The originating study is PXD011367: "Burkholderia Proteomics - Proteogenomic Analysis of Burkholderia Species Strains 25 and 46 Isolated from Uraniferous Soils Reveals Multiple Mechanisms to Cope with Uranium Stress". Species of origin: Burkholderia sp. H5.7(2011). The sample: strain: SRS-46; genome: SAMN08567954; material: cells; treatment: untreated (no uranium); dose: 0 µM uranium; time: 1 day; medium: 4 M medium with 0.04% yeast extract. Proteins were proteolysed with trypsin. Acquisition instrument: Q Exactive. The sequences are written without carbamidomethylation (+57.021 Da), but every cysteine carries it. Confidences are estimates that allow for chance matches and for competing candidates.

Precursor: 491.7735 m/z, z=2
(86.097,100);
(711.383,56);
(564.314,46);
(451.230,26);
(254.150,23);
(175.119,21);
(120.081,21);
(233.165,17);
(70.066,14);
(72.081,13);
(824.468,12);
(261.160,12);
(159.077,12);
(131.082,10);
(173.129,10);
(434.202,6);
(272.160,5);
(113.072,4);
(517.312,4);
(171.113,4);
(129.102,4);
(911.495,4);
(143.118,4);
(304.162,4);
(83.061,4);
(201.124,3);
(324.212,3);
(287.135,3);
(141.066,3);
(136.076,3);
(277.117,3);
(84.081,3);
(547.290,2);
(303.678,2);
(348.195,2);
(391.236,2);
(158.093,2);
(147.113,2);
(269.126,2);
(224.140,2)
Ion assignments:
175.119 y1 +R
304.162 y2 +E
451.230 y3 +F
564.314 y4 +L
711.383 y5 +F
824.468 y6 +L
911.495 y7 +S
159.077 b2 +AS
272.160 b3 +L
158.093 y1-NH3
287.135 y2-NH3
434.202 y3-NH3
547.290 y4-NH3
141.066 b2-H2O
254.150 b3-H2O
131.082 a2
173.129 int. SL-CO
201.124 int. SL
233.165 int. LF-CO
261.160 int. LF
277.117 int. FE
348.195 int. SLF
86.097 imm(L/I)
120.081 imm(F)
Proposed peptides:
1. ASLFLFER (confident)
Modifications: none
Matched intensity: 85%
Bond coverage: 7 of 7
Precursor neutral mass: 981.532 Da
Residues the ladder does not order: none